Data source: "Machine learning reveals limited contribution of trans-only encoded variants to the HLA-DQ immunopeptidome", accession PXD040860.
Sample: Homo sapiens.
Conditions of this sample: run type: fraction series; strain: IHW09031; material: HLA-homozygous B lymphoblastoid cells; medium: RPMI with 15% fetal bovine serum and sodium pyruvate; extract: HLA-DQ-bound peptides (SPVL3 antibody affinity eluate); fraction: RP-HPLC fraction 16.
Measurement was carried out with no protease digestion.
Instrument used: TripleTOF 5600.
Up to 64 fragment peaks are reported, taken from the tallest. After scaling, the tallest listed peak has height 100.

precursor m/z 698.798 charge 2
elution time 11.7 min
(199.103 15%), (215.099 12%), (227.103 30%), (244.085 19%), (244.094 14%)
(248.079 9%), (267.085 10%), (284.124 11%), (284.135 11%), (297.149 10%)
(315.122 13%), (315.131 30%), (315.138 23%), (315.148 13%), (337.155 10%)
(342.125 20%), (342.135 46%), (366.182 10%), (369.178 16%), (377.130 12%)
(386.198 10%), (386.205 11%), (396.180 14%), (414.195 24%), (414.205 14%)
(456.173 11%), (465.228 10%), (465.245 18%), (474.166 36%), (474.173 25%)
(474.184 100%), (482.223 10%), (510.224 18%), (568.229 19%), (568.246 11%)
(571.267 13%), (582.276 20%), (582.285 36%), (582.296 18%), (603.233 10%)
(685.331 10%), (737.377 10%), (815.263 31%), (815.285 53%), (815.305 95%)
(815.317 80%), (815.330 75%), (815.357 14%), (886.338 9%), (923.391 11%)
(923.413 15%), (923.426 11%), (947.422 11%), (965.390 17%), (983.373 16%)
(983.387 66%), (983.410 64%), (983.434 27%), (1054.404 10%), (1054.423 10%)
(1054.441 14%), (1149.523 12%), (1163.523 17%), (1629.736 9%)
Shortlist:
1) GAVDAPAPDEPEGGD (prob. 0.99)
Elemental formula: C57H85N15O26
Calculated mass: 1395.5790 Da
Intensity explained: 37%
Bonds covered: 8 of 14
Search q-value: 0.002
Source protein: Leukosialin (SPN, P16150)
Position in protein: 382-396
Order not fixed by the main ion series: G1-D4, P8-D9, G13-D15
Peak assignments: 474.184 = y5; 815.305 = y8; 983.387 = y10; 582.285 = b7; 414.195 = b5; 342.125 = int. PDE; 568.229 = int. PDEPE; 510.224 = int. PAPDE; 965.390 = y10-H2O; 923.413 = b10; 396.180 = b5-H2O; 1054.441 = y11; 244.094 = int. EGG; 1149.523 = b12; 377.130 = y4; 284.124 = int. DAP; 456.173 = y5-H2O; 386.205 = a5; 603.233 = y6; 248.079 = y3; 886.338 = y9